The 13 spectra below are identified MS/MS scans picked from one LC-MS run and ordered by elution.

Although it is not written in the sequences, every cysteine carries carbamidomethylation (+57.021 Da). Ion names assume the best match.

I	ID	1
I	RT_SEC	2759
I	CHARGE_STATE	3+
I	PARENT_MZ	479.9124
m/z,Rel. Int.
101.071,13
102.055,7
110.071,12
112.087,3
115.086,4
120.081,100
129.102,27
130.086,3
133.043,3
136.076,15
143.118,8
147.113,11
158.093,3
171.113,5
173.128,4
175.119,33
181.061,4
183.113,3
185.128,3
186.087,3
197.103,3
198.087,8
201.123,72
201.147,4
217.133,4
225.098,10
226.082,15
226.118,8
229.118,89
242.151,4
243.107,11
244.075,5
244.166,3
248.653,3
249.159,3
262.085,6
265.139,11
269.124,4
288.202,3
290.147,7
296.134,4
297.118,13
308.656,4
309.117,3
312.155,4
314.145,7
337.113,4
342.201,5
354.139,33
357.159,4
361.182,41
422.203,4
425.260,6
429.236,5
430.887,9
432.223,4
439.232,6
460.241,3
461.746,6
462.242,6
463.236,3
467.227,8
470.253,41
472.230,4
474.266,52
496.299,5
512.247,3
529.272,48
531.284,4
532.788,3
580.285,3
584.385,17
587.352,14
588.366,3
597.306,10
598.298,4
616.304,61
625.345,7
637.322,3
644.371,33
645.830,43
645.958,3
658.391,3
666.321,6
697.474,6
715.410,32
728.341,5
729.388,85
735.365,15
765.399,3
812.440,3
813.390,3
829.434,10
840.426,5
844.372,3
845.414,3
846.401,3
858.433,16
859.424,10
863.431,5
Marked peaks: 102.055 (imm(E)), 110.071 (imm(H)), 112.087 (imm(R-NH3)), 120.081 (imm(F)), 158.093 (y1-NH3), 175.119 (y1), 217.133 (a2), 248.653 (y4^2), 288.202 (y2), 425.260 (y3), 430.887 (y11^3), 496.299 (y4), 532.788 (y9^2), 597.306 (y10^2), 625.345 (y5), 637.322 (y11-NH3^2), 645.830 (y11^2), 813.390 (b7)
Best candidate: FPERPADEAHLR
Assignment confidence: near certain, 99%
Alternatives: n/a
Modifications: none; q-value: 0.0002; Order not fixed by the main ion series: R4-D7
Likely also present: VEISPAGER, charge 2, m/z 479.25; its peaks: 229.118 (b2), 342.201 (b3), 361.182 (y3), 429.236 (b4), 432.223 (y4), 529.272 (y5), 616.304 (y6), 729.388 (y7), 858.433 (y8)

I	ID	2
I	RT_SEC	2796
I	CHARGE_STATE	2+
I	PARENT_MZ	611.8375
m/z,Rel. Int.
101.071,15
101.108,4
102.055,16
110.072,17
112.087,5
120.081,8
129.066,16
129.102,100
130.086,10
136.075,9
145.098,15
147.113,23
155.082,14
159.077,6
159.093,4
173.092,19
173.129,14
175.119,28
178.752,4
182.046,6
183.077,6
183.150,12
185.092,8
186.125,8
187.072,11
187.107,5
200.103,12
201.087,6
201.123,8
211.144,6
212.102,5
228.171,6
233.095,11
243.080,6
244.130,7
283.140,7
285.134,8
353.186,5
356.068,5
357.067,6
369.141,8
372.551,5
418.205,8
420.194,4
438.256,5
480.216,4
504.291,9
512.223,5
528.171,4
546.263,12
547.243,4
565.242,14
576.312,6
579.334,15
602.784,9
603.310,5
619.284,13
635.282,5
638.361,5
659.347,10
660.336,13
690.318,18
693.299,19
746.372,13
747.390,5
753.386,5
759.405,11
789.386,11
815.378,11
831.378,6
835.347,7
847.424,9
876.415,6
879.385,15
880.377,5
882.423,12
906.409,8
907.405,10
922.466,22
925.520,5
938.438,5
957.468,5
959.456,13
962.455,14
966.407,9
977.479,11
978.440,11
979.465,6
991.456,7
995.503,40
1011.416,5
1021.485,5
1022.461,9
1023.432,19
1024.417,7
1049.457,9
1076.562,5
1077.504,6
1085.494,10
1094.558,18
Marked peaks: 101.108 (a1), 102.055 (imm(E)), 129.102 (y1-H2O), 130.086 (y1-NH3), 136.075 (imm(Y)), 147.113 (y1), 211.144 (b2-NH3), 228.171 (b2), 638.361 (y6), 753.386 (y7), 882.423 (y8), 977.479 (b9), 995.503 (y9), 1076.562 (b10), 1094.558 (y10)
Best candidate: KVLEDAGYTVK
Assignment confidence: very likely, 90%
Alternatives: n/a
Modifications: none; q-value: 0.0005; Order not fixed by the main ion series: A6-T9

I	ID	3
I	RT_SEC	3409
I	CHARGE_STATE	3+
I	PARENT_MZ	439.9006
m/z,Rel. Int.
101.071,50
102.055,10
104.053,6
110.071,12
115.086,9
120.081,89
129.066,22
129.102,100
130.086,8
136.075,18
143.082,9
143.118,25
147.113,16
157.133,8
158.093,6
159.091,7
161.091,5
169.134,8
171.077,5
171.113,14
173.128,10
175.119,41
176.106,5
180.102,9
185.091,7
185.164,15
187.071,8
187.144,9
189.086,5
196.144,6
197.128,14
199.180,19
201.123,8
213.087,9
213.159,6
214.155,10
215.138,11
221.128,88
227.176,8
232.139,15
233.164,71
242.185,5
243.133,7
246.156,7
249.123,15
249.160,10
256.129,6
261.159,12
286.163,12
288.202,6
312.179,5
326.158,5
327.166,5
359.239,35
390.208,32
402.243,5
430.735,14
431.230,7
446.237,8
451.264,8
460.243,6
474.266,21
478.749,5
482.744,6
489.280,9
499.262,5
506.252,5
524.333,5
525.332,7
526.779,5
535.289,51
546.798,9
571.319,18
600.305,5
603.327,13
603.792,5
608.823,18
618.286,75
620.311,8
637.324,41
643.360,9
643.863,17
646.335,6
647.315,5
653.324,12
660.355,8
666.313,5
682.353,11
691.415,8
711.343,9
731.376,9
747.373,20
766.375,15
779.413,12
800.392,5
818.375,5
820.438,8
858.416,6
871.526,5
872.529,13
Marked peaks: 120.081 (imm(F)), 158.093 (y1-NH3), 175.119 (y1), 221.128 (a2), 246.156 (y2), 249.123 (b2), 286.163 (y5^2), 359.239 (y3), 474.266 (y4), 478.749 (y8^2), 499.262 (internal-LRDN), 526.779 (y9-NH3^2), 535.289 (y9^2), 571.319 (y5), 600.305 (y10-NH3^2), 608.823 (y10^2), 747.373 (b6), 800.392 (y7)
Best candidate: TFLRDNPDLAR
Assignment confidence: near certain, 99%
Alternatives: n/a
Modifications: none; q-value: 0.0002; Order not fixed by the main ion series: D5-N6

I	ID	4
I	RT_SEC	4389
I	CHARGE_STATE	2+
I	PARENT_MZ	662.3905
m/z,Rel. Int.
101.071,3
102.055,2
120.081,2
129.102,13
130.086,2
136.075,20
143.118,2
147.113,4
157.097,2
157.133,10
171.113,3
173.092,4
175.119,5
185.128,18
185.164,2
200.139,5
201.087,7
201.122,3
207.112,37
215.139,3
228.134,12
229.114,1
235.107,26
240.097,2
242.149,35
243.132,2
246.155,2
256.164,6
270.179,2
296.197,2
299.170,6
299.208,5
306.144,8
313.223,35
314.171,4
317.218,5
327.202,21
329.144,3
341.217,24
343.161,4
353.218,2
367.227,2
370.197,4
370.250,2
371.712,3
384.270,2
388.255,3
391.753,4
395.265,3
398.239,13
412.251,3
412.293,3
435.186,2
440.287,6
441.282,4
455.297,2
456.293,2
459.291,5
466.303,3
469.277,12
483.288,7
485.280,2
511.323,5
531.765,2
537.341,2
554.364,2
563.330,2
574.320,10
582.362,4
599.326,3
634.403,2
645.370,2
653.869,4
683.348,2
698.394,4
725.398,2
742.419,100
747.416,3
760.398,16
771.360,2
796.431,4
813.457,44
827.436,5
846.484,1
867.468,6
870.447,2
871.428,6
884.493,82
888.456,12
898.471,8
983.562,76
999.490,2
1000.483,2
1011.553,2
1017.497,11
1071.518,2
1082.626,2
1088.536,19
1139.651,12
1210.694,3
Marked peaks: 101.071 (imm(Q)), 129.102 (internal-GV-CO), 143.118 (internal-VA-CO), 157.097 (internal-GV), 157.133 (a2), 171.113 (internal-VA), 175.119 (y1), 185.128 (b2), 228.134 (internal-AGV), 242.149 (b3), 246.155 (y2), 256.164 (internal-GVV), 270.179 (internal-VVA), 313.223 (a4), 327.202 (internal-AGVV), 341.217 (b4), 371.712 (y7^2), 412.293 (a5), 440.287 (b5), 511.323 (b6), 554.364 (a7), 582.362 (b7), 645.370 (y6), 725.398 (y7-NH3), 742.419 (y7), 796.431 (y8-NH3), 813.457 (y8), 867.468 (y9-NH3), 884.493 (y9), 983.562 (y10), 1082.626 (y11), 1139.651 (y12), 1210.694 (y13)
Best candidate: IAGVVAAPASQLAR
Assignment confidence: near certain, 99%
Alternatives: n/a
Modifications: none; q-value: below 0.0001; Order not fixed by the main ion series: A9-L12
Likely also present: AYAEQWDAAGLK, charge 2, m/z 661.82; its peaks: 147.113 (y1), 235.107 (b2), 306.144 (b3), 317.218 (y3), 388.255 (y4), 435.186 (b4), 459.291 (y5), 574.320 (y6), 760.398 (y7), 888.456 (y8), 1017.497 (y9), 1088.536 (y10)

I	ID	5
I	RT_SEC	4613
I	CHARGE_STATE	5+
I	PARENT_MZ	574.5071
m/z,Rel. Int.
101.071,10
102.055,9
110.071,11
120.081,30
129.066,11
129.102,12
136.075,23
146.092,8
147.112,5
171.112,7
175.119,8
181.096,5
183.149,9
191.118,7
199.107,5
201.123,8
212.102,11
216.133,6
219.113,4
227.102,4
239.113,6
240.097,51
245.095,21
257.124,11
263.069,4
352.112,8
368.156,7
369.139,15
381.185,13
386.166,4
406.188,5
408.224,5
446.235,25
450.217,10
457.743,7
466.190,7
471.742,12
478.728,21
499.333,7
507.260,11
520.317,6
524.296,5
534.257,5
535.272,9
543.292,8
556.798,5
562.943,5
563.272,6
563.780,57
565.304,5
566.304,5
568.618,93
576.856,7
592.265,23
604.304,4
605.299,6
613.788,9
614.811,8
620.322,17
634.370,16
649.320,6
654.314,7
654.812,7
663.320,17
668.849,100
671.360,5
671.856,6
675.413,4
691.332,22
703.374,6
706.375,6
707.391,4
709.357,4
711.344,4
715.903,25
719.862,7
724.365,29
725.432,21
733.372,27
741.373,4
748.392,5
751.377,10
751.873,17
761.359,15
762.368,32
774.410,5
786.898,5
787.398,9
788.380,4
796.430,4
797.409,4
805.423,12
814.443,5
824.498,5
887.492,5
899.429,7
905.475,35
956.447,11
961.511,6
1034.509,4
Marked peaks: 101.071 (imm(Q)), 102.055 (imm(E)), 129.102 (y1-H2O), 136.075 (imm(Y)), 147.112 (y1), 171.112 (a2), 181.096 (b2-H2O), 199.107 (b2), 450.217 (b9^2), 499.333 (y4), 520.317 (y9^2), 576.856 (y10^2), 613.788 (b12^2), 634.370 (y11^2), 654.314 (b13-H2O^2), 654.812 (b13-NH3^2), 663.320 (b13^2), 707.391 (y12-NH3^2), 711.344 (b14-NH3^2), 715.903 (y12^2), 719.862 (b14^2), 725.432 (y6), 805.423 (y21^3), 824.498 (y7), 899.429 (b9)
Best candidate: TPGAQDNSKPTEVIYDISKVPEPVRK
Assignment confidence: near certain, 99%
Alternatives: n/a
Modifications: none; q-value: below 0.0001; Order not fixed by the main ion series: T1-P2, G3-Q5, D6-K9, P10-E12, S18-K19, P21-E22, P23-R25
Likely also present: QQEPLGLGHAVWCAR, charge 3, m/z 574.62; its peaks: 175.119 (y1), 257.124 (b2), 386.166 (b3), 406.188 (y3), 592.265 (y4), 691.332 (y5), 762.368 (y6), 956.447 (y8)

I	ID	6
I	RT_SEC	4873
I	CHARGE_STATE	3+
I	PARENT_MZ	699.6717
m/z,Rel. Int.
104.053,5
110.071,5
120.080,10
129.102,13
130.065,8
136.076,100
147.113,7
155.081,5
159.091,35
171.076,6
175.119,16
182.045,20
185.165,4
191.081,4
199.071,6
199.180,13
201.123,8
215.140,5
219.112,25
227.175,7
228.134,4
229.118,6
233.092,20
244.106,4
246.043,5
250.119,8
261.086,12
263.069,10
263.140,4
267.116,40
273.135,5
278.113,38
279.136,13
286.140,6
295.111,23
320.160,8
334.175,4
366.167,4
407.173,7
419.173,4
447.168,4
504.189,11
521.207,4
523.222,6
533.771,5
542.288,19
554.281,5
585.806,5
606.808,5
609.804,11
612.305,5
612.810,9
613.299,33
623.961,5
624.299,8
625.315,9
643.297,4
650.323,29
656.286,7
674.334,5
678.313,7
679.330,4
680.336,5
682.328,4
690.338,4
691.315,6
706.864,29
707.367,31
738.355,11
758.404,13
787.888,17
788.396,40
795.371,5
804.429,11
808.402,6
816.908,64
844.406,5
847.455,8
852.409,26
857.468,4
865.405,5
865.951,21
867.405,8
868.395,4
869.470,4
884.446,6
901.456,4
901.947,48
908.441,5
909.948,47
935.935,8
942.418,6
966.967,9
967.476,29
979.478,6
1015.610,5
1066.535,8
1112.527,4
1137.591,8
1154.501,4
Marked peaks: 104.053 (imm(M)), 136.076 (imm(Y)), 175.119 (y1), 267.116 (a2), 286.140 (internal-ADV), 295.111 (b2), 523.222 (b4), 609.804 (y11^2), 625.315 (y5), 674.334 (y12^2), 679.330 (b12^2), 738.355 (y13^2), 787.888 (y14^2), 852.409 (y15^2), 901.947 (y16^2), 908.441 (y8), 967.476 (y17^2)
Best candidate: YMVEVQEPGRPADVMGYR
Assignment confidence: near certain, 99%
Alternatives: n/a
Modifications: none; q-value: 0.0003; Order not fixed by the main ion series: P8-R10, P11-A12, V14-Y17

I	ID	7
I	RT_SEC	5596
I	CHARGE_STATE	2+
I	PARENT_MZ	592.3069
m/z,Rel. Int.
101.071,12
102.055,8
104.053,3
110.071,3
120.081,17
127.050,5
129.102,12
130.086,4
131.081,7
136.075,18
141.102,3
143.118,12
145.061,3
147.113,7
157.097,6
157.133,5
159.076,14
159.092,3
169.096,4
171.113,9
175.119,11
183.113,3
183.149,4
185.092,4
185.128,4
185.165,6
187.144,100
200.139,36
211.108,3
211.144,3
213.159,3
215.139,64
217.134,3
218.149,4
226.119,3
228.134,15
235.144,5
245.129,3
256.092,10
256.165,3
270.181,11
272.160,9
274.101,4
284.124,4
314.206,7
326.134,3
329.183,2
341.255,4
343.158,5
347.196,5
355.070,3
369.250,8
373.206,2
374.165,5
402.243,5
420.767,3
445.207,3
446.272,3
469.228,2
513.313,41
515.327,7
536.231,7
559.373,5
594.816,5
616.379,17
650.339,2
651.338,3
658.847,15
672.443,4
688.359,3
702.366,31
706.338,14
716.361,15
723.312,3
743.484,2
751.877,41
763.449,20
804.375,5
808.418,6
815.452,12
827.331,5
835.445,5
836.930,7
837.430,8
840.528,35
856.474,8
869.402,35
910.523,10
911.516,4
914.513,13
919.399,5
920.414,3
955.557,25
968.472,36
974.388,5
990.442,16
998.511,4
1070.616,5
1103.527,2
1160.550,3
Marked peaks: 101.071 (imm(Q)), 102.055 (imm(E)), 120.081 (imm(F)), 127.050 (b2-H2O), 145.061 (b2), 175.119 (y1), 256.092 (b3-H2O), 274.101 (b3), 402.243 (y3), 515.327 (y4), 616.379 (y5), 763.449 (y6), 910.523 (y7)
Best candidate: GSEFFTLQVR
Assignment confidence: very likely, 90%
Alternatives: n/a
Modifications: none; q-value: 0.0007; Order not fixed by the main ion series: G1-S2, Q8-V9
Likely also present: TLVYDPFEAK, charge 2, m/z 591.81; its peaks: 147.113 (y1), 215.139 (b2), 218.149 (y2), 314.206 (b3), 706.338 (y6), 869.402 (y7), 968.472 (y8)

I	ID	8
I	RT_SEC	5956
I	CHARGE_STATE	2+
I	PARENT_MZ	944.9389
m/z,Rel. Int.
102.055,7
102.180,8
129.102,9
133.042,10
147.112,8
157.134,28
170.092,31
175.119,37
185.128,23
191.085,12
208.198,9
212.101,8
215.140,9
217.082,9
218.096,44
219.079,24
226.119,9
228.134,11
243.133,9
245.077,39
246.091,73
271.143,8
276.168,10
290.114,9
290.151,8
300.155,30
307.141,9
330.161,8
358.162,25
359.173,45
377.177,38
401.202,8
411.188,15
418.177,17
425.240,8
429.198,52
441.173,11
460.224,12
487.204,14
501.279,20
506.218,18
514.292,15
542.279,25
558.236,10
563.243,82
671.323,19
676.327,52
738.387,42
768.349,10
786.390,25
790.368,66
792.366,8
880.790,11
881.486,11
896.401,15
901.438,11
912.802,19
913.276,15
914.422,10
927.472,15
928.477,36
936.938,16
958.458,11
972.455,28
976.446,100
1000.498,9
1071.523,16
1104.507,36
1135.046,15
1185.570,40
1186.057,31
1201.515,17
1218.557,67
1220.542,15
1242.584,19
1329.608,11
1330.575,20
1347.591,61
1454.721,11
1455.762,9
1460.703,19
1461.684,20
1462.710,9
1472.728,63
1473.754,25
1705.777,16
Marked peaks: 102.055 (imm(E)), 157.134 (a2), 175.119 (y1), 185.128 (b2), 215.140 (internal-EL-CO), 217.082 (internal-ES), 228.134 (internal-NL), 243.133 (internal-EL), 245.077 (internal-DE), 300.155 (b3), 358.162 (internal-LDE), 377.177 (y3), 401.202 (a4), 411.188 (b4-H2O), 429.198 (b4), 487.204 (internal-DELE), 506.218 (y4), 542.279 (b5), 563.243 (y5), 671.323 (b6), 676.327 (y6), 790.368 (y7), 896.401 (b8-NH3), 976.446 (y8), 1104.507 (y9), 1201.515 (y10-NH3), 1218.557 (y10), 1330.575 (y11-NH3), 1347.591 (y11)
Best candidate: ALDELENQWNLGESDR
Assignment confidence: near certain, 99%
Alternatives: n/a
Modifications: none; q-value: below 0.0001; Order not fixed by the main ion series: A1-L2, S14-D15

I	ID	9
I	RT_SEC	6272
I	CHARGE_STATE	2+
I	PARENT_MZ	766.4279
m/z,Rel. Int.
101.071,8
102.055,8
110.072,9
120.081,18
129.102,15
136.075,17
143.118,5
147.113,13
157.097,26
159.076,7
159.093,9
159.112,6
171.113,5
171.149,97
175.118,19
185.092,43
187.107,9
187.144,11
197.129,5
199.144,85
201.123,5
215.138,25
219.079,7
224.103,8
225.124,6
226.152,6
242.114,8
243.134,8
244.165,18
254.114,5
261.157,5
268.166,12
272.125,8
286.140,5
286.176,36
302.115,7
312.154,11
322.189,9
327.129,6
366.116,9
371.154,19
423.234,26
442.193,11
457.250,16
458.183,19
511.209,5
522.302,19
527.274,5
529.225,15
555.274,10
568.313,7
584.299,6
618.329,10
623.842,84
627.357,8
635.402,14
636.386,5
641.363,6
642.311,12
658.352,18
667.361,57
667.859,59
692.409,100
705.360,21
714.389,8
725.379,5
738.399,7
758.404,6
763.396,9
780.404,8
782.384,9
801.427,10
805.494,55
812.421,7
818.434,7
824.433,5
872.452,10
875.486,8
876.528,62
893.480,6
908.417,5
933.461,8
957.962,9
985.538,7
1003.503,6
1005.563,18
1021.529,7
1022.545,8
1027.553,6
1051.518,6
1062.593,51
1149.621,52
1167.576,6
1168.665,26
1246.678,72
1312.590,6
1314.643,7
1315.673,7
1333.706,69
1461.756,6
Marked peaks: 102.055 (imm(E)), 120.081 (imm(F)), 143.118 (internal-LG-CO), 157.097 (internal-SP-CO), 159.112 (internal-VS-CO), 171.113 (internal-LG), 171.149 (a2), 175.118 (y1), 185.092 (internal-SP), 187.107 (internal-VS), 199.144 (b2), 201.123 (internal-VT), 224.103 (internal-PSG-H2O), 242.114 (internal-PSG), 254.114 (internal-SPS-H2O), 268.166 (b3-H2O), 272.125 (internal-SPS), 286.176 (b3), 322.189 (y2), 371.154 (internal-PSGE), 423.234 (y3), 442.193 (internal-PSGEA), 522.302 (y4), 555.274 (internal-PSGEAL), 623.842 (y12^2), 658.352 (y13-H2O^2), 667.361 (y13^2), 667.859 (y13^2 iso1), 692.409 (y6), 805.494 (y7), 876.528 (y8), 1005.563 (y9), 1062.593 (y10), 1149.621 (y11), 1246.678 (y12), 1333.706 (y13)
Best candidate: VVSPSGEALGLVTFR
Assignment confidence: near certain, 99%
Alternatives: n/a
Modifications: none; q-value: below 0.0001; Order not fixed by the main ion series: G10-L11

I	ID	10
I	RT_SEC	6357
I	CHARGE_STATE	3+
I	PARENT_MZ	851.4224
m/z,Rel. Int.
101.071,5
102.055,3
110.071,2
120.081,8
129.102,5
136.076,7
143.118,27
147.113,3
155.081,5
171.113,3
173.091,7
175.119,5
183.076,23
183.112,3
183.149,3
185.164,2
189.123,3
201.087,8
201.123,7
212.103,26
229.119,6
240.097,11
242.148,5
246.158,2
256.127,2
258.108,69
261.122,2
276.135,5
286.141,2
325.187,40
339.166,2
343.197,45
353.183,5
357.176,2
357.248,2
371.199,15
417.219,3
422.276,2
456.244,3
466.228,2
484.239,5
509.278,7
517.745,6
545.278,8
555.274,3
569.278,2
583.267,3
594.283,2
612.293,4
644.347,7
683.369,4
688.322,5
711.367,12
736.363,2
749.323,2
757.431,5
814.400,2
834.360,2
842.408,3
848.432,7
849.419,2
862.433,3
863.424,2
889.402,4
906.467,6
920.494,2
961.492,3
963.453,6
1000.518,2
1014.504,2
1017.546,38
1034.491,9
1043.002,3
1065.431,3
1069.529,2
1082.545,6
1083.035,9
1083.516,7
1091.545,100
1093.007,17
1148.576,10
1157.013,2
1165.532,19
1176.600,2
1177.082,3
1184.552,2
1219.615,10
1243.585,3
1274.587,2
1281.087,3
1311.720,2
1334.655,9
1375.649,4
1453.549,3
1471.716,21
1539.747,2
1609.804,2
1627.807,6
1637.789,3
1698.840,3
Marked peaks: 101.071 (imm(Q)), 102.055 (a1), 110.071 (imm(H)), 136.076 (imm(Y)), 143.118 (internal-GI-CO), 155.081 (internal-PG), 171.113 (internal-GI), 173.091 (a2), 175.119 (y1), 183.076 (b2-H2O), 201.087 (b2), 201.123 (internal-DL-CO), 229.119 (internal-DL), 240.097 (b3-H2O), 242.148 (internal-AGI), 256.127 (internal-PGT), 258.108 (b3), 261.122 (internal-PY), 325.187 (internal-GIPG), 343.197 (a4), 353.183 (b4-H2O), 357.176 (internal-DLAG), 371.199 (b4), 417.219 (y3), 484.239 (internal-PGTDL), 509.278 (y8^2), 545.278 (y4), 555.274 (internal-PGTDLA), 644.347 (y5), 736.363 (y12^2), 757.431 (y6), 814.400 (y14^2), 889.402 (b18-H2O^2), 906.467 (y16^2), 920.494 (y7), 1000.518 (y8-NH3), 1014.504 (y18^2), 1017.546 (y8), 1034.491 (y19-NH3^2), 1043.002 (y19^2), 1082.545 (y20-H2O^2), 1083.035 (y20-NH3^2), 1091.545 (y20^2), 1148.576 (y9), 1176.600 (y22^2), 1219.615 (y10), 1334.655 (y11), 1471.716 (y12), 1609.804 (y14-H2O), 1627.807 (y14), 1698.840 (y15)
Best candidate: EAGIPGTDLAGVHDAMPYLVQQNR
Assignment confidence: near certain, 99%
Alternatives: n/a
Modifications: none; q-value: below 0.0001; Order not fixed by the main ion series: E1-A2, T7-D8, G11-V12, Q22-N23

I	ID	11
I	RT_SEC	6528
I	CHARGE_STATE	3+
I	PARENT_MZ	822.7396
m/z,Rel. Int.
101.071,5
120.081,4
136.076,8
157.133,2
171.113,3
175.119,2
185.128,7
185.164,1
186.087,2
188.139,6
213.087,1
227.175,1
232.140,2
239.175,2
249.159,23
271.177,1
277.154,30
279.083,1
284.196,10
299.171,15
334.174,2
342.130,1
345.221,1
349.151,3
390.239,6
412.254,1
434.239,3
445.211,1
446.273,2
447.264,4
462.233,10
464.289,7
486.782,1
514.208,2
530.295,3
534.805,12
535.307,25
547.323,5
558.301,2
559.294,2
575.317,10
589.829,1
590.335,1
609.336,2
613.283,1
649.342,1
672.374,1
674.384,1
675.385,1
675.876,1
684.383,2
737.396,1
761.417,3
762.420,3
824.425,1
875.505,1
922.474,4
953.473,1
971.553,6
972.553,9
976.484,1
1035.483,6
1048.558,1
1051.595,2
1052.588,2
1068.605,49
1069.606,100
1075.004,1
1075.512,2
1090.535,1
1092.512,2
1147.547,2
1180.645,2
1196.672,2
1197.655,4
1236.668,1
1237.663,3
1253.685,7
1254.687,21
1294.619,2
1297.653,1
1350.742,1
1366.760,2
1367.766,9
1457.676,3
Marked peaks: 120.081 (imm(F)), 136.076 (imm(Y)), 157.133 (a2), 175.119 (y1), 185.128 (b2), 284.196 (b3), 824.425 (y7), 953.473 (y8), 1035.483 (y18^2), 1090.535 (y9), 1147.547 (y10), 1294.619 (y11), 1457.676 (y12)
Best candidate: LAVLPDETAVYFGHEYTLSNAR
Assignment confidence: very likely, 90%
Alternatives: n/a
Modifications: none; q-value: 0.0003; Order not fixed by the main ion series: L1-A2, P5-V10, Y16-A21
Likely also present: YIIGQPPLSVETLGR, charge 2, m/z 821.96; its peaks: 232.140 (y2), 277.154 (b2), 345.221 (y3), 390.239 (b3), 446.273 (y4), 575.317 (b5), 672.374 (b6), 674.384 (y6), 761.417 (y7), 971.553 (y9), 1068.605 (b10), 1197.655 (b11), 1253.685 (y12), 1366.760 (y13)

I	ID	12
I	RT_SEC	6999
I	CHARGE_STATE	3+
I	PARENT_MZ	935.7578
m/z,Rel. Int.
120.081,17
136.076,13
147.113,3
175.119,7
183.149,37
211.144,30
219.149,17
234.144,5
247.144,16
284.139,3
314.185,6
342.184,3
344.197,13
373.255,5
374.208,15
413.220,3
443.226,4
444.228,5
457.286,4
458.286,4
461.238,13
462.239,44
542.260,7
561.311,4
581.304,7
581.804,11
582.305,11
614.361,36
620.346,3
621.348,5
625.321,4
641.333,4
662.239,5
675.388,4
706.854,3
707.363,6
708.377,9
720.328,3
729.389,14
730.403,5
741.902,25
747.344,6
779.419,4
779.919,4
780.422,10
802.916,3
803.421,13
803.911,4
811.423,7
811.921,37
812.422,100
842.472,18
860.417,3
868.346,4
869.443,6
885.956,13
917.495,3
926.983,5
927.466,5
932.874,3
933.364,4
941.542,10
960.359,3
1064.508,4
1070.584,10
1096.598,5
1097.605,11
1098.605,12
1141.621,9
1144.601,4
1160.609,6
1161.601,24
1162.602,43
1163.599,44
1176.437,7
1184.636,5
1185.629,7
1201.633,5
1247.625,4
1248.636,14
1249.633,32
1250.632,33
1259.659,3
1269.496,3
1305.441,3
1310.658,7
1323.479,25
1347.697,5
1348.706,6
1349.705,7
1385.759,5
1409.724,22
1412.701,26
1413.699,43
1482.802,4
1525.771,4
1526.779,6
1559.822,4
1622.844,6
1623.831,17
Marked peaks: 120.081 (imm(F)), 175.119 (y1), 614.361 (y5), 662.239 (b12^2), 729.389 (y6), 741.902 (y13^2), 842.472 (y7), 868.346 (b16^2), 932.874 (b17^2), 941.542 (y8), 1070.584 (y9), 1141.621 (y10), 1176.437 (b11), 1323.479 (b12), 1482.802 (y13)
Best candidate: FDGDTDTHASEM[Oxidation]PPFAEVLDPLQTR
Assignment confidence: very likely, 90%
Alternatives: n/a
Modifications: oxidation on M12; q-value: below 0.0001; Order not fixed by the main ion series: F1-E11, P13-F15, P21-T24

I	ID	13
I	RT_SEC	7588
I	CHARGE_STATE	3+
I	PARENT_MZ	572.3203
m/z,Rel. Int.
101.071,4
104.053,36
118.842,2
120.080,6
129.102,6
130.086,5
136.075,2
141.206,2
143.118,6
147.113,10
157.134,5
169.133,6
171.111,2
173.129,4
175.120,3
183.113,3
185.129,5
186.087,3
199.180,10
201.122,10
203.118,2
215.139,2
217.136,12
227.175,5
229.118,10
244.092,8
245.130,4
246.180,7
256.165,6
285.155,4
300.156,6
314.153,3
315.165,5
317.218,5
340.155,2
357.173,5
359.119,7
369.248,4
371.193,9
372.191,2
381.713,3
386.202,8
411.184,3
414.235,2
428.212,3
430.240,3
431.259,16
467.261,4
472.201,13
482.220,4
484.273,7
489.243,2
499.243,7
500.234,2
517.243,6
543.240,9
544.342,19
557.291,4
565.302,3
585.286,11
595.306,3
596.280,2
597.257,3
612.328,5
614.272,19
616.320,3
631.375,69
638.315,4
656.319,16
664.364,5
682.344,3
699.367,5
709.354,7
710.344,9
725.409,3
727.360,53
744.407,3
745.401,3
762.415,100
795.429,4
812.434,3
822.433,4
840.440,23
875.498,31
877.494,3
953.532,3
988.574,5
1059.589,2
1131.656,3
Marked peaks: 101.071 (imm(Q)), 104.053 (imm(M)), 129.102 (y1-H2O), 130.086 (y1-NH3), 143.118 (internal-AV-CO), 147.113 (y1), 157.134 (internal-IA-CO), 171.111 (internal-AV), 185.129 (internal-IA), 186.087 (internal-NA), 199.180 (internal-LL-CO), 201.122 (a2), 217.136 (internal-LM-CO), 227.175 (internal-LL), 229.118 (b2), 244.092 (internal-DQ), 245.130 (internal-LM), 246.180 (y2), 256.165 (internal-IAA), 285.155 (internal-NAV), 300.156 (internal-DIA), 315.165 (internal-SIN), 317.218 (y3), 357.173 (b3), 359.119 (internal-DQD), 369.248 (internal-IAAL), 371.193 (internal-DIAA), 381.713 (y7^2), 386.202 (internal-SINA), 414.235 (y4-NH3), 428.212 (internal-QDIA), 431.259 (y4), 472.201 (b4), 544.342 (y5), 557.291 (a5), 585.286 (b5), 631.375 (y6), 638.315 (b6-H2O), 656.319 (b6), 699.367 (a7), 709.354 (b7-H2O), 727.360 (b7), 744.407 (y7-H2O), 762.415 (y7), 822.433 (b8-H2O), 840.440 (b8), 875.498 (y8), 953.532 (b9), 988.574 (y9)
Best candidate: LDQDIAALLMSINAVK
Assignment confidence: near certain, 99%
Alternatives: n/a
Modifications: none; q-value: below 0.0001; Order not fixed by the main ion series: L1-D2

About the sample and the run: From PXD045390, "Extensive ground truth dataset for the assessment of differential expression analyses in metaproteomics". A ground-truth metaproteomics dataset built to benchmark statistical methods for differential protein abundance. Six microbes were grown in biological quadruplicate under one or two conditions (temperature, light, medium, or closely related strains) and their peptides were mixed at defined ratios into three background matrices (mouse feces, sterile corn root, gnotobiotic mouse feces), giving 13 mixes of different complexity in quadruplicate; pure cultures were also measured. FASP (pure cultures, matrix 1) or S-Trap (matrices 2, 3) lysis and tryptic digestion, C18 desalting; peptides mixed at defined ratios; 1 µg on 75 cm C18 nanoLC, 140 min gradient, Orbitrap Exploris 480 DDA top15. The proteins underwent trypsin digestion. The instrument in this experiment was Orbitrap Exploris 480; ions were fragmented by HCD.